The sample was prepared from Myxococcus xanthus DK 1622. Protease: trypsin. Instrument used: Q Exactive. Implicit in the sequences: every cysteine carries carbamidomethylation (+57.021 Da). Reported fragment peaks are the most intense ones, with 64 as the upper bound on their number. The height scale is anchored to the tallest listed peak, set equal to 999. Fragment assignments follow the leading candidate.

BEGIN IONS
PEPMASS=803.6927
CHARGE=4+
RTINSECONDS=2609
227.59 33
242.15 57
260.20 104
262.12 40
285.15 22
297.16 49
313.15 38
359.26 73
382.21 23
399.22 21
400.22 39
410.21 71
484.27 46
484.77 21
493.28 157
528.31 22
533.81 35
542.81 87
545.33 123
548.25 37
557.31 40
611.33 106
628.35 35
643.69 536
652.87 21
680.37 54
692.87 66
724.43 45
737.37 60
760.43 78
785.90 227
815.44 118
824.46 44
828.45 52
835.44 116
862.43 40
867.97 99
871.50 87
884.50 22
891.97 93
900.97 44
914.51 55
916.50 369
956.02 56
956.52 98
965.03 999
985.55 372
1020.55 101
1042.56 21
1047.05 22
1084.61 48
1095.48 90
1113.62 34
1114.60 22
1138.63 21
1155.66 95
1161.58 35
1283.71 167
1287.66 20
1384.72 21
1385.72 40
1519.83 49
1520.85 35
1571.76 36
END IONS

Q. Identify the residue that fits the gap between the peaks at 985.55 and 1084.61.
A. Between the peaks lies a gap of 99.06, matching valine (V), for which the residue mass is 99.07.

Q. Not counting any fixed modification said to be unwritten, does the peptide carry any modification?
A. No, none to report.

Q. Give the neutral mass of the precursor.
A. 3210.742 Da, found by subtracting 1.00728 from the m/z and multiplying the difference by 4.

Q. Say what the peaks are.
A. b3 at 242.15, y2 at 260.20, int(FN) at 262.12, int(NVA) at 285.15, int(AQP) at 297.16, int(PSGA) at 313.15, y3 at 359.26, b5-H2O at 382.21, b5 at 400.22, b10-H2O^2 at 484.27, b10-NH3^2 at 484.77, b10^2 at 493.28, b6 at 528.31, b11-H2O^2 at 533.81, b11^2 at 542.81, y5 at 545.33, int(PVFNV) at 557.31, y18^3 at 611.33, y19^3 at 643.69, b8 at 724.43, y14^2 at 760.43, y16^2 at 824.46, y8 at 828.45, y17^2 at 867.97, b9 at 871.50, y18^2 at 916.50, y19-H2O^2 at 956.02, y19-NH3^2 at 956.52, y19^2 at 965.03, b10 at 985.55, y20-NH3^2 at 1020.55, b11 at 1084.61, b12-NH3 at 1138.63, b12 at 1155.66, b13 at 1283.71

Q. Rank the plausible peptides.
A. GIAGTKPVFNVAQPPSGAPVERPLPADADVLK (0.99)

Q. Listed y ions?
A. y2, y3, y5, y8, y14, y16, y17, y18 and y19.

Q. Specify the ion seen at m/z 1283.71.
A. m/z 1283.71 represents b13, namely the first 13 residues (GIAGTKPVFNVAQ), charge 1+.

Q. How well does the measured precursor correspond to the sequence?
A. Theoretical m/z = 803.6923, thus error = +0.5 ppm.

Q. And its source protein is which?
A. Lipoprotein (MXAN_5315, Q1D1K7), residues 194 to 225.